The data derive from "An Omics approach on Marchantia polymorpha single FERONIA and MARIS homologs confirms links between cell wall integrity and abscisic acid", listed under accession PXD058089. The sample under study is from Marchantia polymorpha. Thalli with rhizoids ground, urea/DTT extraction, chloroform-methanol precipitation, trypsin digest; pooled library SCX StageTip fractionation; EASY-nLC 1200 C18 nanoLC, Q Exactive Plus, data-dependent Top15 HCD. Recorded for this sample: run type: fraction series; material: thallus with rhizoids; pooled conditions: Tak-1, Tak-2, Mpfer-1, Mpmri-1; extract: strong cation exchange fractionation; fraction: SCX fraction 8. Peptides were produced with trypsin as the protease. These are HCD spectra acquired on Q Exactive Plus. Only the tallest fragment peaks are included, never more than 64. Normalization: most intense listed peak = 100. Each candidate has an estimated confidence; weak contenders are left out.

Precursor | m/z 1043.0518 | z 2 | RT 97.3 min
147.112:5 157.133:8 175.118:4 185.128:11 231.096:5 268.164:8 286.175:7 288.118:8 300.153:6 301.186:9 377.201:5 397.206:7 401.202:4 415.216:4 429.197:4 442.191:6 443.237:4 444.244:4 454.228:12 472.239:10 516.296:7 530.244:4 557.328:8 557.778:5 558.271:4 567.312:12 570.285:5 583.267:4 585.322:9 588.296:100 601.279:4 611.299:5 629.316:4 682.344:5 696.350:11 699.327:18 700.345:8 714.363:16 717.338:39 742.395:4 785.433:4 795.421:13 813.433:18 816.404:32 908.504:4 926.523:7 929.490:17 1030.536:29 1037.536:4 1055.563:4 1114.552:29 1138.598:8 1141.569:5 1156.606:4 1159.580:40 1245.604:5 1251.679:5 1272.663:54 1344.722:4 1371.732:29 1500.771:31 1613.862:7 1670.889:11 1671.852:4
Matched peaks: 147.112: y1, 377.201: y3, 588.296: y5, 717.338: y6, 816.404: y7, 929.490: y8, 1030.536: y9, 1159.580: y10, 1272.663: y11, 1371.732: y12, 1500.771: y13, 1613.862: y14, 1670.889: y15, 185.128: b2, 286.175: b3, 415.216: b4, 472.239: b5, 585.322: b6, 714.363: b7, 813.433: b8, 926.523: b9, 1055.563: b10, 1156.606: b11, 570.285: y5-H2O, 699.327: y6-H2O, 1141.569: y10-H2O, 268.164: b3-H2O, 397.206: b4-H2O, 454.228: b5-H2O, 567.312: b6-H2O, 696.350: b7-H2O, 795.421: b8-H2O, 908.504: b9-H2O, 1138.598: b11-H2O, 1251.679: b12-H2O, 157.133: a2, 444.244: a5, 557.328: a6, 785.433: a8, 231.096: int. TE, 288.118: int. TEG, 300.153: int. EGL, 401.202: int. LTEG, 429.197: int. EGLE, 442.191: int. EPNT
Leading candidate: ALTEGLEVLETLVEPNTEK (99%)
Precursor error: +0.1 ppm
Precursor neutral mass: 2084.089 Da